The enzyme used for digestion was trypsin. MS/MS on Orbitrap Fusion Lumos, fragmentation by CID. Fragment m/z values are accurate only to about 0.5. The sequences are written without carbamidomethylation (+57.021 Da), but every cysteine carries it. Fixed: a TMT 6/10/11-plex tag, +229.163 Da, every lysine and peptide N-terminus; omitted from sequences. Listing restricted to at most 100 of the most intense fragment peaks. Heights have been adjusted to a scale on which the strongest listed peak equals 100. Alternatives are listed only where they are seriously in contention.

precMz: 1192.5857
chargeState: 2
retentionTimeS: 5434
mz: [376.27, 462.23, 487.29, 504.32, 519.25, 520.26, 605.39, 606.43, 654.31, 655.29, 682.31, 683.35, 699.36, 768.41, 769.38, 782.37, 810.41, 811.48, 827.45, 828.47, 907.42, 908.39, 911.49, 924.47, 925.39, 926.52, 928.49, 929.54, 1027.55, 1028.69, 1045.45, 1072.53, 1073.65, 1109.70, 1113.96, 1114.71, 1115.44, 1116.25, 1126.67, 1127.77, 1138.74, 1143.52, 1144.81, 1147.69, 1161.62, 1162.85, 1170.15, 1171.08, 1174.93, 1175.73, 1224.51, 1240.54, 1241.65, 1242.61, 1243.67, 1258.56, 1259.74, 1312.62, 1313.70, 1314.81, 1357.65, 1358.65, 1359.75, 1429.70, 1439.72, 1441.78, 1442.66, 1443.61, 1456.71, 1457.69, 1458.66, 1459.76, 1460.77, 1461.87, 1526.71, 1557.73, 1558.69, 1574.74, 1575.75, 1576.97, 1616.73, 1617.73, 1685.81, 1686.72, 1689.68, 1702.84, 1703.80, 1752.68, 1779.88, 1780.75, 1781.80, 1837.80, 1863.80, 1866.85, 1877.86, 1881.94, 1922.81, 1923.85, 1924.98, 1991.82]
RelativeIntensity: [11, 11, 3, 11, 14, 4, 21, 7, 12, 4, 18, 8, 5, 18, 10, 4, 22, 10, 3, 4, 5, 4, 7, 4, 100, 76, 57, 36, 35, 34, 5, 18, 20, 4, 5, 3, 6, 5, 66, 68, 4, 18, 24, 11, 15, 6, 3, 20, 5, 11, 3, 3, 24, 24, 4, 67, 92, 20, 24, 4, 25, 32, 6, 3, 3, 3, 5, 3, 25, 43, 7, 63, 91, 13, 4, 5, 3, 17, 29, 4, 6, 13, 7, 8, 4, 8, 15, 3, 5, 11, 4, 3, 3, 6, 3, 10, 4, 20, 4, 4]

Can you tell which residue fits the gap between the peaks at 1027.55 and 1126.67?
The match is valine (V): gap 99.12, residue mass 99.07.

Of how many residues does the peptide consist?
Number of residues: 16.

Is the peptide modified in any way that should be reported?
No.

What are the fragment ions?
- 376.27: y1 +K
- 504.32: y2 +Q
- 605.39: y3 +T
- 768.41: y4 +Y
- 928.49: y5 +C
- 1027.55: y6 +V
- 1126.67: y7 +V
- 1241.65: y8 +D
- 1312.62: y9 +A
- 1459.76: y10 +F
- 1574.74: y11 +D
- 1702.84: y12 +Q
- 1922.81: y14 +GY
- 462.23: b2 +TM
- 519.25: b3 +G
- 682.31: b4 +Y
- 810.41: b5 +Q
- 925.39: b6 +D
- 1072.53: b7 +F
- 1143.52: b8 +A
- 1258.56: b9 +D
- 1357.65: b10 +V
- 1456.71: b11 +V
- 1616.73: b12 +C
- 1779.88: b13 +Y
- 487.29: y2-NH3
- 911.49: y5-NH3
- 1441.78: y10-H2O
- 1442.66: y10-NH3
- 1557.73: y11-NH3
- 1685.81: y12-NH3
- 924.47: y13-H2O²⁺
- 907.42: b6-H2O
- 1240.54: b9-H2O
- 1439.72: b11-NH3
- 1863.80: b14-NH3
- 1991.82: b15-NH3
- 654.31: a4
- 782.37: a5
- 520.26: b3 iso1
- 606.43: y3 iso1
- 683.35: b4 iso1
- 769.38: y4 iso1
- 811.48: b5 iso1
- 926.52: b6 iso1
- 929.54: y5 iso1
- 1242.61: y8 iso1
- 1443.61: y10-NH3 iso1
- 1558.69: y11-NH3 iso1
- 1686.72: y12-NH3 iso1

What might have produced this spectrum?
TMGYQDFADVVCYTQK
How sure: 99%

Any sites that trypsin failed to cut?
No missed sites.

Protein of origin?
Complement factor I (CFI, P05156), residues 203 to 218.

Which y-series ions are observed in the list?
y1, y2, y3, y4, y5, y6, y7, y8, y9, y10, y11, y12 and y14.

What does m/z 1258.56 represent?
m/z 1258.56, ion b9, the first 9 residues (TMGYQDFAD), charge 1+.